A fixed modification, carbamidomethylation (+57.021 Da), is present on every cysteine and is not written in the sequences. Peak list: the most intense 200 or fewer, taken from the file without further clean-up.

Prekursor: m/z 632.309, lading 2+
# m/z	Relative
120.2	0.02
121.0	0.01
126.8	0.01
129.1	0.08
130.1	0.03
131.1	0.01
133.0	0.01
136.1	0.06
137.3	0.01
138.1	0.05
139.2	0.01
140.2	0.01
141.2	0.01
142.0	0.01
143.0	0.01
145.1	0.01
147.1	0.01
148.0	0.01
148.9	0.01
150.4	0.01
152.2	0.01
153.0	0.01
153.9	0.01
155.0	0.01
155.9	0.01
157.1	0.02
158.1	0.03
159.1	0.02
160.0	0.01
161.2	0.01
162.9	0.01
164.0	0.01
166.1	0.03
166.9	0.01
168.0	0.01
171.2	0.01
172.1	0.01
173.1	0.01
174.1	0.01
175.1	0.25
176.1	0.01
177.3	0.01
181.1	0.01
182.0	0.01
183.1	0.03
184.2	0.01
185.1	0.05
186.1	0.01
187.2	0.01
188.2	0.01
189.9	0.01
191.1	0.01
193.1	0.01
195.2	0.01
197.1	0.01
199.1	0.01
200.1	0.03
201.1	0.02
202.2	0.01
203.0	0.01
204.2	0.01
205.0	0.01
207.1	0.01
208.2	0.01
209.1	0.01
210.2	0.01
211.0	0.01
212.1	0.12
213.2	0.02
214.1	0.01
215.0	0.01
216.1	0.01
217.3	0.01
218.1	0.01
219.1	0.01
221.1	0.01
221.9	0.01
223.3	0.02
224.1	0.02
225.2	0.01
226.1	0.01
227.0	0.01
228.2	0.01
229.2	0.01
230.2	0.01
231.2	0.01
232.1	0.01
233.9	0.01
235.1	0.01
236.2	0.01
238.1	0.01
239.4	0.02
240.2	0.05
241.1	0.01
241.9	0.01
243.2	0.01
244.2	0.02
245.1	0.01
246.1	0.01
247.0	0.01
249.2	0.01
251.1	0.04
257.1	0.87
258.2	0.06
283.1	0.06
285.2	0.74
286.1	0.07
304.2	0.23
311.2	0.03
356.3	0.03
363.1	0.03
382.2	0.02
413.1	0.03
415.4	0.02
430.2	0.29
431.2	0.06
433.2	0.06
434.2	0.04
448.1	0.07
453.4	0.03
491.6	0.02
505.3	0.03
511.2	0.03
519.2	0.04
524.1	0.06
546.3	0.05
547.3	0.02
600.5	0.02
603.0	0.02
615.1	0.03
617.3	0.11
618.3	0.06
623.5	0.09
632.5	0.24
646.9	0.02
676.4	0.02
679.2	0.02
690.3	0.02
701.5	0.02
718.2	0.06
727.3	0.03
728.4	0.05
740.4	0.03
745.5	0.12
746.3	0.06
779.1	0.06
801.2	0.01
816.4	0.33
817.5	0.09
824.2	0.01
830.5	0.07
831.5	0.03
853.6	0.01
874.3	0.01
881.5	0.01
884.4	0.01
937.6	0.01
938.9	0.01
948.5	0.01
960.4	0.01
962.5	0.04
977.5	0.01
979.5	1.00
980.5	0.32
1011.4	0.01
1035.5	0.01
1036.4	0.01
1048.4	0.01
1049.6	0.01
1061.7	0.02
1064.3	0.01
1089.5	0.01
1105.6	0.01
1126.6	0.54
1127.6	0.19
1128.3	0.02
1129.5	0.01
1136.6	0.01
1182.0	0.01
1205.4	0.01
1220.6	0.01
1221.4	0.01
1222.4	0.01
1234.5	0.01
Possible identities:
1. HFYAQALEER [very strong]
Chemical formula: C57H82N16O17
Monoisotopic mass: 1262.6044 Da
Explained intensity: 69%
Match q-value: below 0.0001
Source protein: Ferritin BfrB (bfrB, A0R647)
Position in protein: 47-56
Protein's organism: Mycolicibacterium smegmatis
Measured neutral mass: 1262.603 Da
Explained peaks:
ion	m/z
imm. Y	136.1
y1-NH3	158.1
y1	175.1
a2	257.1
b2	285.2
y2	304.2
b3-H2O	430.2
b3-H2O M+1	431.2
y3	433.2
b3	448.1
b4	519.2
y4	546.3
y4 M+1	547.3
y5	617.3
y5 M+1	618.3
precursor-H2O²⁺	623.5
a6	690.3
b6	718.2
y6-NH3	728.4
y6	745.5
y6 M+1	746.3
y7	816.4
y7 M+1	817.5
y8-NH3	962.5
y8	979.5
y8 M+1	980.5
y9	1126.6
y9 M+1	1127.6

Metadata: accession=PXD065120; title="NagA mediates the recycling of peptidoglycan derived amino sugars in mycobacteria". Sampled organism(s): Mycolicibacterium smegmatis. Sample conditions: material: whole cells; medium: Middlebrook 7H9; time: mid-exponential phase (OD600 0.8); genotype: nagA deletion mutant. Digestion was done with trypsin. Spectra from Orbitrap Fusion. Expect fragment mass errors of up to 0.5 m/z.